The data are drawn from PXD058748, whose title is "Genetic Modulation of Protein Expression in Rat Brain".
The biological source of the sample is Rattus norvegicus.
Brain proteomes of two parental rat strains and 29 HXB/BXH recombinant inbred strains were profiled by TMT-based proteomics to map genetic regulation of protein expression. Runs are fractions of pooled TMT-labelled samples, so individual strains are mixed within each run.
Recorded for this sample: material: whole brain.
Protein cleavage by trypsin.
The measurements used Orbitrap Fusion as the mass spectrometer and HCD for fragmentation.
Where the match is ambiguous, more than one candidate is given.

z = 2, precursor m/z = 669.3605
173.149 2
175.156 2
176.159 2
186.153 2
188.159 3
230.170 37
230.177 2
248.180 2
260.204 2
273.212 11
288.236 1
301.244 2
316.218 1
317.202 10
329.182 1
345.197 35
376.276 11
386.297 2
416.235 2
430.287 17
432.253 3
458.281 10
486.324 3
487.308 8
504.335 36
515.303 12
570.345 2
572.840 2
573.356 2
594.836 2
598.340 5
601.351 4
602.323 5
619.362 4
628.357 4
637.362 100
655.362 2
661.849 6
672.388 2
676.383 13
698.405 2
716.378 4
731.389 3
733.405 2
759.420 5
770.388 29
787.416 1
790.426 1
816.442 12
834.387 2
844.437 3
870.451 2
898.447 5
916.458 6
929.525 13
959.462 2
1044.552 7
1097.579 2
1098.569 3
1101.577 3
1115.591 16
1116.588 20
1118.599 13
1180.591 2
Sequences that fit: {"(tmt)-DLGM(ox)GDQK(tmt)": "almost certain"}
Mods: a TMT 6/10/11-plex tag on the N-terminus, oxidation on M4 and a TMT 6/10/11-plex tag on K8 | Molecular formula: C50[13C]8H98N12[15N]2O19S | Monoisotopic mass: 1336.7062 Da | Precursor mass error: +0.1 ppm | Cleavages seen: 7 of 7 | From protein: Sodium/hydrogen exchanger (Slc9a7, A0ABK0LXD6) | Protein's organism: Rattus norvegicus
Ion assignments: 230.170: intact tag, 317.202: a1, 345.197: b1, 376.276: y1, 430.287: a2, 458.281: b2, 486.324: y2-H2O, 487.308: a3, 504.335: y2, 515.303: b3, 598.340: b4-CH4SO, 601.351: y3-H2O, 619.362: y3, 637.362: parent-CH4SO++, 655.362: b5-CH4SO, 676.383: y4, 759.420: y5-CH4SO, 770.388: b6-CH4SO, 816.442: y6-CH4SO, 834.387: b6, 898.447: b7-CH4SO, 929.525: y7-CH4SO